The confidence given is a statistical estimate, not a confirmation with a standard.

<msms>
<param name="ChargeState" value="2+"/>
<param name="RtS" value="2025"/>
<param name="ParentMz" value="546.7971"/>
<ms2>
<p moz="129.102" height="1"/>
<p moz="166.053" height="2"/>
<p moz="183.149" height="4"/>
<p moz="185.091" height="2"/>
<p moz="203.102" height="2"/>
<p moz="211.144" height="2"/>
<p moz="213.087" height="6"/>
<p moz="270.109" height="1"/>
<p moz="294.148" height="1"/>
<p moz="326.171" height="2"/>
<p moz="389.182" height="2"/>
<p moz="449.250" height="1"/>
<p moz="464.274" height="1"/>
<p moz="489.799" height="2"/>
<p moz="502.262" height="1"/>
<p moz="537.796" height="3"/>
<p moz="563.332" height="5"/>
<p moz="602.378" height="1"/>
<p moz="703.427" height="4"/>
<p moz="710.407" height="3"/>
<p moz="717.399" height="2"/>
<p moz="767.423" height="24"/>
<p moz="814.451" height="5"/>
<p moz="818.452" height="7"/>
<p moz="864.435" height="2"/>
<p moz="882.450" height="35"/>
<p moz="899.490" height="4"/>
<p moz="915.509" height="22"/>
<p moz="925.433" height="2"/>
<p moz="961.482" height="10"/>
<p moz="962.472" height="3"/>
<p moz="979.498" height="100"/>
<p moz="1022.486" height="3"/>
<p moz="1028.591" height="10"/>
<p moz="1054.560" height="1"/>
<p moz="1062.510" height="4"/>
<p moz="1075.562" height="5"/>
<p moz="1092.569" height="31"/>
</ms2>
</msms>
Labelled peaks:
| m/z | ion |
|---|---|
| 166.053 | y1 |
| 294.148 | y2 |
| 563.332 | y4 |
| 710.407 | y5 |
| 767.423 | y6 |
| 882.450 | y7 |
| 979.498 | y8 |
| 211.144 | b2 |
| 326.171 | b3 |
| 464.274 | b8^2+ |
| 703.427 | y6-CH4SO |
| 818.452 | y7-CH4SO |
| 864.435 | y7-H2O |
| 915.509 | y8-CH4SO |
| 961.482 | y8-H2O |
| 962.472 | y8-NH3 |
| 183.149 | a2 |
| 537.796 | p-H2O^2+ |
| 185.091 | int PD-CO |
| 213.087 | int PD |
| 270.109 | int PDG |
Potential peptides:
  LPDGFLRKM[Oxidation]: very strong
PTMs: oxidation on M9; Molecular formula: C49H81N13O13S; Bonds covered: 7 of 8; Protein's organism: Homo sapiens; Measured neutral mass: 1091.580 Da; Stretches of unproven order: L6-R7

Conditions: Organism of origin: Homo sapiens. Recorded for this sample: strain: C1R.B*07:02; material: B-lymphoblastoid cells; genotype: transfected with HLA-B*07:02; treatment: uninfected; extract: HLA class I peptides immunopurified with W6/32 antibody; fraction: pool 2. No enzymatic digestion preceded the measurement of these peptides. Source instrument: Q Exactive.